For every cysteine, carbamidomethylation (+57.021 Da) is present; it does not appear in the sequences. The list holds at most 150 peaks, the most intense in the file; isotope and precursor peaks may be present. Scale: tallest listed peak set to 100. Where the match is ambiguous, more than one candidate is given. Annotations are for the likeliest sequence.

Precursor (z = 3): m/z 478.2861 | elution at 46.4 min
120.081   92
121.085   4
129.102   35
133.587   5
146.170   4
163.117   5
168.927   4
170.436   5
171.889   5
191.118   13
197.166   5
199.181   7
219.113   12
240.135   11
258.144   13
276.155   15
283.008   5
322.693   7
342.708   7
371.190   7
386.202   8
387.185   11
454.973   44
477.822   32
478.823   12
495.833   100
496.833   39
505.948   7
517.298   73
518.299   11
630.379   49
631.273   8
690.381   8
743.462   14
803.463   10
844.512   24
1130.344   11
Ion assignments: immonium F (120.081), immonium F isotope (121.085), y1-H2O (129.102), a2 (191.118), b2 (219.113), y2-H2O (258.144), y2 (276.155), LQE internal (371.190), y3-H2O (386.202), y3-NH3 (387.185), y4 (517.298), y4 isotope (518.299), y5 (630.379), b6 (690.381), y6 (743.462), b7 (803.463), y7 (844.512)
Rank 1: FAEKLTLILQEK (99%)
Elemental formula: C67H113N15O19
Calculated monoisotopic mass: 1431.8337 Da
Error: +1.9 ppm
Share of listed intensity explained: 55%
Source protein: Protein BTG3 (BTG3, Q14201)
Position in protein: 30-41
Taxon: Homo sapiens
Observed mass: 1431.836 Da

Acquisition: The sample material stems from Homo sapiens. Digested with trypsin. Fragmentation technique: HCD.